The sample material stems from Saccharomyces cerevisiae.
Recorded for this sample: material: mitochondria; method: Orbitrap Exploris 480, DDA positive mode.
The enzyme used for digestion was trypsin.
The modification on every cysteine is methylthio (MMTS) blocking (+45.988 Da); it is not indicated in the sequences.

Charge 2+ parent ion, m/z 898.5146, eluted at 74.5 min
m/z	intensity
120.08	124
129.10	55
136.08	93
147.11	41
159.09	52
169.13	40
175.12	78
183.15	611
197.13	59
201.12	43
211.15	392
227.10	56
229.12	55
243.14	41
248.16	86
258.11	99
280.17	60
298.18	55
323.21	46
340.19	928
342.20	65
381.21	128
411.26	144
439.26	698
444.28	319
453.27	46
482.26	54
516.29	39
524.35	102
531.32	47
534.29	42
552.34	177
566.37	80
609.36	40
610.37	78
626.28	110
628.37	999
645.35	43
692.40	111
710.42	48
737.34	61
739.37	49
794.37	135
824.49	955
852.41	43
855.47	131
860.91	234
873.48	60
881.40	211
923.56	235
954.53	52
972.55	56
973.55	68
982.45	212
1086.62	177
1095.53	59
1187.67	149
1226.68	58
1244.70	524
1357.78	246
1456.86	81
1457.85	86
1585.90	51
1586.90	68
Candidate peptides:
- PIEVLGTYVPVPSPVTK (0.99)
Molecular formula: C85H138N18O24; Calculated monoisotopic mass: 1795.0131 Da; Mass error: +0.8 ppm; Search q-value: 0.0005; Protein match: Small ribosomal subunit protein bS16m (MRPS16, Q02608); Location: 36-52; Observed mass: 1795.015 Da
Assigned peaks: 129.10 y1-H2O | 136.08 imm. Y | 147.11 y1 | 169.13 int(VP-CO) | 183.15 a2 | 197.13 int(VP) | 201.12 int(VT) | 211.15 b2 | 229.12 int(EV) | 243.14 int(IE) | 248.16 y2 | 280.17 int(PVT-H2O) | 298.18 int(PVT) | 340.19 b3 | 342.20 int(IEV) | 381.21 int(PVPS) | 411.26 a4 | 439.26 b4 | 444.28 y4 | 453.27 y9-H2O^2+ | 482.26 int(PSPVT) | 524.35 a5 | 531.32 y5 | 552.34 b5 | 609.36 b6 | 628.37 y6 | 692.40 b7-H2O | 710.42 b7 | 824.49 y8 | 855.47 b8-H2O | 873.48 b8 | 923.56 y9 | 954.53 b9-H2O | 972.55 b9 | 973.55 b9 M+1 | 1086.62 y10 | 1187.67 y11 | 1226.68 y12-H2O | 1244.70 y12 | 1357.78 y13 | 1456.86 y14 | 1585.90 y15 | 1586.90 y15 M+1